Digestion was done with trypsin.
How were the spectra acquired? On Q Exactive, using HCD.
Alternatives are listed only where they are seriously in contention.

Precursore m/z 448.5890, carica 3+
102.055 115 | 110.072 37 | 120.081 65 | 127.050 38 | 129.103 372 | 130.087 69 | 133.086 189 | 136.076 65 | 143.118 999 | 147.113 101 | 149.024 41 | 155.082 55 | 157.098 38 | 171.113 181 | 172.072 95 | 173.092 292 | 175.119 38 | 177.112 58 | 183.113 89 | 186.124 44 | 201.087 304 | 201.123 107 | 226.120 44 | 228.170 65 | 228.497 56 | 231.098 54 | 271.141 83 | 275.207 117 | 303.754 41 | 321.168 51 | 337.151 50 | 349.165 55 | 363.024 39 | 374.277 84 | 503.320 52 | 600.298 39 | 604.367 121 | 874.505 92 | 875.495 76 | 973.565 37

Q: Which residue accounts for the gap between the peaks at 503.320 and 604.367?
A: It works out to 101.047, which fits threonine (T) (residue mass 101.048).

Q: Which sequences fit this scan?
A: GIAEVGNVTEVKK (99%)

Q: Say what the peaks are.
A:
mz,ion
102.055,imm. E
129.103,y1-H2O
130.087,y1-NH3
143.118,a2
147.113,y1
157.098,int(VG)
171.113,b2
172.072,int(GN)
173.092,int(AE-CO)
183.113,int(VT-H2O)
201.087,int(AE)
201.123,int(VT)
228.170,int(VK)
231.098,int(TE)
271.141,int(VGN)
275.207,y2
374.277,y3
503.320,y4
604.367,y5
874.505,y8
973.565,y9

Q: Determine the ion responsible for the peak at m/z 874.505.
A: Ion: y8. m/z: 874.505. Corresponds to the last 8 residues (GNVTEVKK), charge 1+.